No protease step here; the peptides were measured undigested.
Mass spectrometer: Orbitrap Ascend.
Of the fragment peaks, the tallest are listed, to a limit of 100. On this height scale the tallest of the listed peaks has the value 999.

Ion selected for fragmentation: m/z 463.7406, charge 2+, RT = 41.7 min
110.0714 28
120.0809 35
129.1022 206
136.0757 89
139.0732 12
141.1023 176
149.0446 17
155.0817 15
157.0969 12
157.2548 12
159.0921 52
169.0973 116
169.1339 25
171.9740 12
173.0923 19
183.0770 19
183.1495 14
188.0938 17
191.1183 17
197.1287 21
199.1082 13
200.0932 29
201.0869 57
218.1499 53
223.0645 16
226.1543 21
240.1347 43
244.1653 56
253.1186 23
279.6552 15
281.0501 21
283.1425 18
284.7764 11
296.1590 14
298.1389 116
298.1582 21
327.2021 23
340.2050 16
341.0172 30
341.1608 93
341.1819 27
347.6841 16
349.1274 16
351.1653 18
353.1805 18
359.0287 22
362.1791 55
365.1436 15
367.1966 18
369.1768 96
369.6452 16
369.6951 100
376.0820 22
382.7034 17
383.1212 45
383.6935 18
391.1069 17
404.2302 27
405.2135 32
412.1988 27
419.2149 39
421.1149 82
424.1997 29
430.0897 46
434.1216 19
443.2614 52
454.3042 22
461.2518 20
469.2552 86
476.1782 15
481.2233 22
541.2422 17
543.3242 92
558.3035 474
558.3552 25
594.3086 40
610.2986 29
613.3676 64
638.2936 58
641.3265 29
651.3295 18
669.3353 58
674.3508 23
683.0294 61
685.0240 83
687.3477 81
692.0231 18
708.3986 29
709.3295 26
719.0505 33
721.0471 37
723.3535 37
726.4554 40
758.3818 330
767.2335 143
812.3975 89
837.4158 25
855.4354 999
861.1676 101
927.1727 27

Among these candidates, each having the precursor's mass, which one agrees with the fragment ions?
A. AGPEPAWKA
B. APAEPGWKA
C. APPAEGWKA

B fits best.

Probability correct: 0.99
Assignments: a2 (141.1023), internal-PG (155.0817), imm W (159.0921), b2 (169.0973), internal-AE-CO (173.0923), internal-AE-H2O (183.0770), internal-AE (201.0869), y2 (218.1499), b3 (240.1347), y5++ (279.6552), internal-PAE (298.1389), internal-PGW (341.1608), a4 (341.1819), b4-H2O (351.1653), b4 (369.1768), y3 (404.2302), b8++ (419.2149), y4 (461.2518), internal-PGWK (469.2552), y5 (558.3035), internal-PAEPGW (638.2936), y6-H2O (669.3353), y6 (687.3477), b7 (709.3295), y7 (758.3818), y8 (855.4354)